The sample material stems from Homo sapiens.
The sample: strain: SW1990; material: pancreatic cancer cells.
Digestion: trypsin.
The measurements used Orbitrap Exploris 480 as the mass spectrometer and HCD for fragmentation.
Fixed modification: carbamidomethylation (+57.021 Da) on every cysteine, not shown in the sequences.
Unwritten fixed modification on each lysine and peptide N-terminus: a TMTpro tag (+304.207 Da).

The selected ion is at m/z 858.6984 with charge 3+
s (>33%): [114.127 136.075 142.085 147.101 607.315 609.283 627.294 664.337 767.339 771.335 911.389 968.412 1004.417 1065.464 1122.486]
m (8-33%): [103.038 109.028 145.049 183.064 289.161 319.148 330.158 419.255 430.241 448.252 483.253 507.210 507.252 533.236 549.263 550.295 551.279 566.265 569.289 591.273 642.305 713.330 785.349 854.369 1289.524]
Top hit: NMGGPY(ph)GGGNYGPGGSGGSGGYGGR (confidence 99%)
Modified residues: phosphorylation on Y6; Matched intensity: 47%; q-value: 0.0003; Protein's organism: Homo sapiens; Neutral mass: 2573.073 Da; Order taken from the database: P5-Y6, G7-N10, G17-S19, G20-Y22, G23-R25
Peaks accounted for: 136.075 = imm(Y), 289.161 = y3, 419.255 = b1, 533.236 = y13^2, 550.295 = b2, 566.265 = y6, 607.315 = b3, 664.337 = b4, 767.339 = y9, 854.369 = y10, 911.389 = y11, 968.412 = y12, 1004.417 = b6, 1065.464 = y13, 1122.486 = y14, 1289.524 = b10